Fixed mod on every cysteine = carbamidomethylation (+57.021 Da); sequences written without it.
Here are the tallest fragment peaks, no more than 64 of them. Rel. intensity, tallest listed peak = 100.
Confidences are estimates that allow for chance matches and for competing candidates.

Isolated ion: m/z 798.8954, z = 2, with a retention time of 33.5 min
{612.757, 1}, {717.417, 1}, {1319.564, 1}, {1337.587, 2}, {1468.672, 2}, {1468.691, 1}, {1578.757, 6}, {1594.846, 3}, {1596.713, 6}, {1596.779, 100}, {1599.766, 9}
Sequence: KTGEDFSDTENLLK
How sure: fairly high
Next best: n/a
Mods: none | Mass error: +5.2 ppm | Intensity explained: 81%
Peak labels: b11²⁺ at 612.757 | y6 at 717.417 | b12-H2O at 1319.564 | b12 at 1337.587 | y13 at 1468.672 | prec at 1596.779

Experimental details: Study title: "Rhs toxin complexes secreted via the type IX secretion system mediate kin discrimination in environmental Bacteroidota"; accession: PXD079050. Species: Chryseobacterium nematophagum. The digest was prepared with trypsin. MS used: timsTOF HT.